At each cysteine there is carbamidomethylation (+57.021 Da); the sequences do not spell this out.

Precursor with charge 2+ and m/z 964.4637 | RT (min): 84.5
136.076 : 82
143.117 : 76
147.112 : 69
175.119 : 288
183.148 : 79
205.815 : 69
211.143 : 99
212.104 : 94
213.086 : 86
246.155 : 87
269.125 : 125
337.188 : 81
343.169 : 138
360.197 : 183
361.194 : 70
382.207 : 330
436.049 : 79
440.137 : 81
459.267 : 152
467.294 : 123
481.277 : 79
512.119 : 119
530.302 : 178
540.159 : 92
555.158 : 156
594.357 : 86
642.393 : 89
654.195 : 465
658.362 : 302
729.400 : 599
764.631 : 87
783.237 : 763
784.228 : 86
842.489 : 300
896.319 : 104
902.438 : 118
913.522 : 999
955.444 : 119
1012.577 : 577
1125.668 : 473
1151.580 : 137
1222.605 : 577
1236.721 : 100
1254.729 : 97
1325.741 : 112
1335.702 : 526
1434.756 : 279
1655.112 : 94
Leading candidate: (carb)-N(deam)EEDAAELVALAQAVNAR (likely); (carb)-NEEDAAELVALAQAVNAR as its M+1 isotope (long shot)
Protein: Ubiquitin-like modifier-activating enzyme 1 (UBA1, P22314)
Residues: 351-368
Protein's organism: Homo sapiens
Fragment ions for the first candidate:
mz,ion
175.119,y1
246.155,y2
360.197,y3
459.267,y4
530.302,y5
658.362,y6
729.400,y7
842.489,y8
913.522,y9
1012.577,y10
1125.668,y11
1254.729,y12
1325.741,y13
343.169,y3-NH3
1236.721,y12-H2O

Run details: Organism: Homo sapiens. Sample details: clinical group: rheumatoid arthritis; material: CD19+ B cells; treatment: tocilizumab; time: 4 months; method: LC-MS/MS Q Exactive. Proteins were proteolysed with trypsin. Peptides were fragmented with HCD.